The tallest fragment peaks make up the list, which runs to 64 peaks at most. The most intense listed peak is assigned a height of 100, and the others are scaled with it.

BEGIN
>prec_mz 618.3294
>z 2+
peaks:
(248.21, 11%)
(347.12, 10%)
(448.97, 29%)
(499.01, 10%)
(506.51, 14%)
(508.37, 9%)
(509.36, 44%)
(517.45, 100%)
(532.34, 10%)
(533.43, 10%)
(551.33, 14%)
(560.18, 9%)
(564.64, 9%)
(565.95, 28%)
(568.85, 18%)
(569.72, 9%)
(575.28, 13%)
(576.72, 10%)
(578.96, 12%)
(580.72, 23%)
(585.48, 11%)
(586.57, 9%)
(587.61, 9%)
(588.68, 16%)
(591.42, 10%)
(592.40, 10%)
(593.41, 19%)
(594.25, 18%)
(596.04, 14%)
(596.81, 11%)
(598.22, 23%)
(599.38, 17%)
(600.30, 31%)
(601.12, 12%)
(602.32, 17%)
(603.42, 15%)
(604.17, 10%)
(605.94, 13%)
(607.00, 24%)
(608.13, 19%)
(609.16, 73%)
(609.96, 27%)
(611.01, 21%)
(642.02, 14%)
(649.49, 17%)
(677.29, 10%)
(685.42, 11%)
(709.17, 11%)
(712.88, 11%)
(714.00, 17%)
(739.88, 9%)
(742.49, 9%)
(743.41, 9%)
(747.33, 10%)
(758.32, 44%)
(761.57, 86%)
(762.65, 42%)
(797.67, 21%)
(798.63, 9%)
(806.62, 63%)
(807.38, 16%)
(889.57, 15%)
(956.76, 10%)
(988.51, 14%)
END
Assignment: SDGSKPIGFVTK (high, 99%)
Modified residues: none; Precursor mass error: -9.3 ppm; Share of listed intensity explained: 31%; Protein: Protein kinase domain-containing protein (CHLRE_16g664850v5, A0A2K3CTS3); Residues: 739-750
Marked peaks:
y2	248.21
b4 or y3	347.12
y10++	517.45
y5	551.33
parent-H2O++	609.16
b7	685.42
b8	742.49
y7	761.57
y7 13C	762.65
y8 or b9	889.57
b10	988.51

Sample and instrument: The sample was obtained from Chlamydomonas reinhardtii. Enzymatic digestion was performed using trypsin. MS2 resolution: low (0.5 m/z tolerance).